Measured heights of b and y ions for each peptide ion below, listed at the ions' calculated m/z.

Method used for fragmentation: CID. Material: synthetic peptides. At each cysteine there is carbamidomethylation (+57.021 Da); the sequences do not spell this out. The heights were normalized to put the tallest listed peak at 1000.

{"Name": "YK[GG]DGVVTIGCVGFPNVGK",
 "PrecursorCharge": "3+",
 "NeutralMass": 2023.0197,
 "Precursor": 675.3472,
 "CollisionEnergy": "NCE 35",
 "mz": [204.134, 261.121, 303.203, 331.187, 359.698, 406.208, 409.232, 417.246, 439.224, 489.247, 495.766, 514.298, 517.758, 521.235, 524.277, 574.300, 578.257, 604.292, 624.824, 653.827, 661.367, 682.337, 718.388, 752.403, 755.872, 776.394, 804.398, 809.917, 817.457, 861.419, 877.441, 910.954, 930.985, 939.464, 977.487, 990.525, 1034.509, 1047.547, 1207.578],
 "h": [70, 10, 30, 20, 80, 20, 50, 20, 20, 120, 90, 660, 120, 60, 80, 310, 20, 130, 160, 530, 510, 10, 980, 20, 230, 190, 20, 20, 150, 110, 140, 530, 260, 1000, 100, 90, 190, 50, 30],
 "ion": ["y2+", "b3++", "y3+", "y6++", "y7++", "b2+", "y8++", "y4+", "b7++", "y9++", "b8++", "y5+", "y10++", "b3+", "b9++", "y11++", "b4+", "b10++", "y12++", "b11++", "y6+", "b12++", "y7+", "y15++", "b13++", "b6+", "b14++", "y16++", "y8+", "b15++", "b7+", "b16++", "y17++", "b17++", "y9+", "b8+", "y10+", "b9+", "b10+"]}

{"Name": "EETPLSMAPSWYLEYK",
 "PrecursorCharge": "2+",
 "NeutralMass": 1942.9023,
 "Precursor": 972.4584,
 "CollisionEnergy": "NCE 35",
 "mz": [310.176, 360.140, 439.219, 552.303, 570.277, 657.309, 715.366, 744.366, 788.349, 792.892, 843.416, 859.387, 901.445, 956.439, 988.477, 1043.471, 1085.530, 1156.567, 1229.551, 1287.608, 1374.640, 1392.614, 1487.724, 1505.698, 1584.777, 1634.741, 1797.804],
 "h": [20, 20, 50, 140, 20, 40, 80, 10, 140, 910, 330, 240, 30, 20, 20, 10, 1000, 660, 20, 200, 250, 20, 20, 20, 120, 30, 10],
 "ion": ["y2+", "b3+", "y3+", "y4+", "b5+", "b6+", "y5+", "y12++", "b7+", "y13++", "y14++", "b8+", "y6+", "b9+", "y7+", "b10+", "y8+", "y9+", "b11+", "y10+", "y11+", "b12+", "y12+", "b13+", "y13+", "b14+", "b15+"]}

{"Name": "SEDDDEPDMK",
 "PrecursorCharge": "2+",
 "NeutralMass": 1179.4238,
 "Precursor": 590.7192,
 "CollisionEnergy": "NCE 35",
 "mz": [217.082, 278.153, 332.109, 393.180, 447.136, 482.682, 490.233, 547.203, 562.163, 619.276, 691.205, 734.303, 849.329, 903.285, 964.356, 1034.326],
 "h": [250, 110, 100, 20, 90, 30, 500, 40, 120, 150, 210, 140, 180, 100, 1000, 60],
 "ion": ["b2+", "y2+", "b3+", "y3+", "b4+", "y8++", "y4+", "y9++", "b5+", "y5+", "b6+", "y6+", "y7+", "b8+", "y8+", "b9+"]}

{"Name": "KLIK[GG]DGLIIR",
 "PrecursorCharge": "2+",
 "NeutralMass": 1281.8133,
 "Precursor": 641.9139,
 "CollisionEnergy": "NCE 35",
 "mz": [242.186, 288.203, 355.270, 356.721, 401.287, 441.774, 464.782, 498.316, 514.371, 521.324, 554.858, 571.393, 577.866, 597.408, 686.420, 712.435, 769.457, 882.541, 928.557, 995.625, 1041.641, 1108.709, 1154.726],
 "h": [40, 110, 100, 10, 140, 10, 170, 20, 60, 400, 20, 1000, 450, 220, 660, 500, 30, 80, 700, 130, 540, 160, 340],
 "ion": ["b2+", "y2+", "b3+", "b5++", "y3+", "b7++", "y7++", "b8++", "y4+", "y8++", "b9++", "y5+", "y9++", "b4+", "y6+", "b5+", "b6+", "b7+", "y7+", "b8+", "y8+", "b9+", "y9+"]}